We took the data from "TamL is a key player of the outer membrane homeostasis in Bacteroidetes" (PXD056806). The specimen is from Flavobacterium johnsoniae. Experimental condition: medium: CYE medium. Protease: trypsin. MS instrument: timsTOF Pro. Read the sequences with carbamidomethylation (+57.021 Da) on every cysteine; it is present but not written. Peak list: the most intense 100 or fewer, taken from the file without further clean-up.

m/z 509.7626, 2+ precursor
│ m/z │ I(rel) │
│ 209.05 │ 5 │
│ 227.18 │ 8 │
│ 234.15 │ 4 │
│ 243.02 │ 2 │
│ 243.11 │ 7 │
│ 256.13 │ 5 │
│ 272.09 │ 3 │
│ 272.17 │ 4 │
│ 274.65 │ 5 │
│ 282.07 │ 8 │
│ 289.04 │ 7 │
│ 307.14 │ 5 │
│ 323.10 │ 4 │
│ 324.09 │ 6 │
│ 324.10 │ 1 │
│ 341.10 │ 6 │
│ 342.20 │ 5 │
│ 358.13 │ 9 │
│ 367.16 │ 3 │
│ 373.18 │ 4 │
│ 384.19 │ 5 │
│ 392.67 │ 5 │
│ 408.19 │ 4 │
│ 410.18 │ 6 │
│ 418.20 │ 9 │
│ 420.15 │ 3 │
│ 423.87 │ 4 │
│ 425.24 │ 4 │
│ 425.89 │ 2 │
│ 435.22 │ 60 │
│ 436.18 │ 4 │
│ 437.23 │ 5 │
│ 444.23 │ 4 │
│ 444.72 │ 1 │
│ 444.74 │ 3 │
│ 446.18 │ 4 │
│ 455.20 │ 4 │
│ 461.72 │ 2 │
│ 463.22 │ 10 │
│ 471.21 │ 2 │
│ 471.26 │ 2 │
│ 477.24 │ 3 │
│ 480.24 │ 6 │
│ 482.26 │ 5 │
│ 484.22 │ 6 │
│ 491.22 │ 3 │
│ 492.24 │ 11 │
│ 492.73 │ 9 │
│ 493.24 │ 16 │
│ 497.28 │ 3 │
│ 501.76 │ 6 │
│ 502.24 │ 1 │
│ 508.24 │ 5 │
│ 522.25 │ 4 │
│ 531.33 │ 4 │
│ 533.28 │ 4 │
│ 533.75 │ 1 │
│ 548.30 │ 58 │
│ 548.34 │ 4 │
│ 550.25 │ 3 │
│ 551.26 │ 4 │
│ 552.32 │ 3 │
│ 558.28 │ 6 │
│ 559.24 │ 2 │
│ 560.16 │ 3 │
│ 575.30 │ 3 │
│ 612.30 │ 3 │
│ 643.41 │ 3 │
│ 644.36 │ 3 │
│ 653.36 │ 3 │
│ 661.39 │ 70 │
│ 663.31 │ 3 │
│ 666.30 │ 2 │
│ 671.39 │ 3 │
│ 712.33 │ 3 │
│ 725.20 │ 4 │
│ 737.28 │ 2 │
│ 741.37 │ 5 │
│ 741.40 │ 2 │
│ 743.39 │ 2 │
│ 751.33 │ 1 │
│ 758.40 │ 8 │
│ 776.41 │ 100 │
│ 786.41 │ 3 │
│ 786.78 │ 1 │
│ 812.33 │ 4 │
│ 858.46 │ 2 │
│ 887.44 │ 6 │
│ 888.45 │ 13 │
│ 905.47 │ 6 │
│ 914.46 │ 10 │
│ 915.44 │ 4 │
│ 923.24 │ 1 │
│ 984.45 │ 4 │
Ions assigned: 234.15 is y2 +SK, 435.22 is y4 +NS, 548.30 is y5 +I, 274.65 is y5(2+), 661.39 is y6 +L, 776.41 is y7 +D, 243.11 is b2 +NQ, 358.13 is b3 +D, 471.21 is b4 +L, 418.20 is y4-NH3, 644.36 is y6-NH3, 758.40 is y7-H2O, 887.44 is y8-NH3, 444.23 is y8-NH3(2+), 341.10 is b3-NH3
Peptide: NQDLINSSK 0.98
Modifications: none; Theoretical neutral mass: 1017.5091 Da; Bonds covered: 5 of 8; Neutral mass: 1017.511 Da; Specificity: one end was not made by the enzyme